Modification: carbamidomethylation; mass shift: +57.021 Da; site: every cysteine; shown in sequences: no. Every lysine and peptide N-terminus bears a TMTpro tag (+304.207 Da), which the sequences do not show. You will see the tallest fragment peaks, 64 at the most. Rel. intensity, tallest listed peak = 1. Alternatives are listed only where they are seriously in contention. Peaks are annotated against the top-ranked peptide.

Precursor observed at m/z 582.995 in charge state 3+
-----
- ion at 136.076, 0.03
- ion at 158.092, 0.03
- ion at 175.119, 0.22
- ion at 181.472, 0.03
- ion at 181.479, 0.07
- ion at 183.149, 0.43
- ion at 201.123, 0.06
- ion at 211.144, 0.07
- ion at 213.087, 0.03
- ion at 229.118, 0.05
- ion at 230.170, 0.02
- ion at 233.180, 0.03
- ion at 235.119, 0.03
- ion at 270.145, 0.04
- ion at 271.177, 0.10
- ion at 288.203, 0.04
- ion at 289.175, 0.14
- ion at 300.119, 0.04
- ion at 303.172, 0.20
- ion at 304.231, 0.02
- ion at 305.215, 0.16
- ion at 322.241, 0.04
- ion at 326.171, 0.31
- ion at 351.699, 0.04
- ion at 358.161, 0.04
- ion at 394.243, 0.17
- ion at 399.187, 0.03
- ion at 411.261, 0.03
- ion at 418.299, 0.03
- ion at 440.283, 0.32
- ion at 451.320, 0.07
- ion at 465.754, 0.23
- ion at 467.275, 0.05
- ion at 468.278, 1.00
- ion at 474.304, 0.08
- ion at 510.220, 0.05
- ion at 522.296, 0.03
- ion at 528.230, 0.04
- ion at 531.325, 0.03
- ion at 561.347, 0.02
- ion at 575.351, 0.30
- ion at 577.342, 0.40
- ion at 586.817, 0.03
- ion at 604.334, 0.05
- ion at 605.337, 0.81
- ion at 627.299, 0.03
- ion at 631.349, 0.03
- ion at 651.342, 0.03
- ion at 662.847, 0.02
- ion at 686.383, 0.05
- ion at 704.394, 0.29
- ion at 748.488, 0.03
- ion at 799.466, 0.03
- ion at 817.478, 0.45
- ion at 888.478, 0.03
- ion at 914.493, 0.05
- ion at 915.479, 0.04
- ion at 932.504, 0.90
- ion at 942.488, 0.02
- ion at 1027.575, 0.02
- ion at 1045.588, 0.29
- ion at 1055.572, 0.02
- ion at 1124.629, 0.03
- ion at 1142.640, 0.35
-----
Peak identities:
175.119: y1+ +R
288.203: y2+ +I
474.304: y4+ +SV
575.351: y5+ +T
704.394: y6+ +E
817.478: y7+ +I
932.504: y8+ +D
1045.588: y9+ +I
1142.640: y10+ +P
468.278: b1+ +Y
605.337: b2+ +H
303.172: b2++
351.699: b3++ +P
465.754: b5++ +ID
522.296: b6++ +I
586.817: b7++ +E
158.092: y1-NH3+
271.177: y2-NH3+
686.383: y6-H2O+
799.466: y7-H2O+
914.493: y8-H2O+
915.479: y8-NH3+
1027.575: y9-H2O+
1124.629: y10-H2O+
631.349: y11-H2O++
440.283: a1+
577.342: a2+
183.149: int(PI-CO)
201.123: int(ID-CO)
211.144: int(PI)
229.118: int(ID)
235.119: int(HP)
326.171: int(PID)
358.161: int(DIE)
136.076: imm. Y
305.215: cleaved tag
Potential peptides: {"YHPIDIETSVIR": "99%"}
Modifications: only the fixed ones | Chemical formula: C73[13C]7H128N18[15N]2O23 | Monoisotopic mass: 1745.9637 Da | Matched intensity: 86% | Bonds covered: 10 of 11 | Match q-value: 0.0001

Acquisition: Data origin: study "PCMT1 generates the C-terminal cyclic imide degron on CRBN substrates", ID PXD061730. Organisms in this study: Homo sapiens and Mus musculus. Urea lysis, reduction and alkylation, methanol-chloroform precipitation, Lys-C/trypsin digestion, TMTpro 16-plex labelling, high-pH reverse-phase fractionation into 20 pooled fractions, LC-MS/MS on an Orbitrap Eclipse. Experimental condition: run type: fraction series; material: hippocampus; tmt channels: wild type and Crbn knockout mice (4 each); fraction: 7. Digestion: trypsin. Instrument: Orbitrap Eclipse; fragmentation: HCD.